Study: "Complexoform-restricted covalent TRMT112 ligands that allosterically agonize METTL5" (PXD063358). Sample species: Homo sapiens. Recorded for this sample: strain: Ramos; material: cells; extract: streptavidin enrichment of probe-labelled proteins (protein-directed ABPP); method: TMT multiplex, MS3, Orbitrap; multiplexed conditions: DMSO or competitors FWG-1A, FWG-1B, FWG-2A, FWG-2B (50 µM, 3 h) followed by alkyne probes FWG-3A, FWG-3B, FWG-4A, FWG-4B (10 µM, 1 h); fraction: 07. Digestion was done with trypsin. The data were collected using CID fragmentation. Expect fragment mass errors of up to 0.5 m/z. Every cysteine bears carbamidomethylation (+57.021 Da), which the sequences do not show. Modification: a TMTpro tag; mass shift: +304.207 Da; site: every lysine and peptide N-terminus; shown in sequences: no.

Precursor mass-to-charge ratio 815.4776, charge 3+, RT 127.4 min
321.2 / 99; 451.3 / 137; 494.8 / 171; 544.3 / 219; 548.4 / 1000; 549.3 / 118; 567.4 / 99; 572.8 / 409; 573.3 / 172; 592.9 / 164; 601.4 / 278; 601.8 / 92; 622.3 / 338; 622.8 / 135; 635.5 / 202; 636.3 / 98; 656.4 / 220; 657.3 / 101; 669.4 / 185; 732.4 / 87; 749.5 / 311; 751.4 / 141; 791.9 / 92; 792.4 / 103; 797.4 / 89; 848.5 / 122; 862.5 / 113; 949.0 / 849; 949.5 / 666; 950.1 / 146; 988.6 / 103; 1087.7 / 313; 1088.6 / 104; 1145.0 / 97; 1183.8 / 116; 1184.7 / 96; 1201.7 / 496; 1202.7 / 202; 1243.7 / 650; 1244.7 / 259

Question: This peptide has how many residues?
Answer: 18 residues long.

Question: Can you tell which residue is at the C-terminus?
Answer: Lysine, i.e. K.

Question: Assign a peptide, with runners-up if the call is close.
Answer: AIEEIAGVGVPELINSPK 0.99

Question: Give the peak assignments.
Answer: 451.3 (y1) | 494.8 (b7++) | 548.4 (y2) | 549.3 (y2 M+1) | 572.8 (b9++) | 601.4 (y8++ or b3-NH3) | 622.3 (b10++) | 635.5 (y3) | 636.3 (y3 M+1) | 732.4 (y4-NH3) | 749.5 (y4) | 792.4 (b13++) | 848.5 (b14++) | 862.5 (y5) | 949.0 (b16++) | 988.6 (b7) | 1087.7 (b8) | 1088.6 (b8 M+1) | 1183.8 (y8-H2O) | 1201.7 (y8) | 1202.7 (y8 M+1) | 1243.7 (b10) | 1244.7 (b10 M+1)

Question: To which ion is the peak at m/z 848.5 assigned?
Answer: Identity of m/z 848.5: b14++ - the first 14 residues (AIEEIAGVGVPELI), charge 2+.

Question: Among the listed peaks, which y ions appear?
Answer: y1, y2, y3, y4, y5 and y8.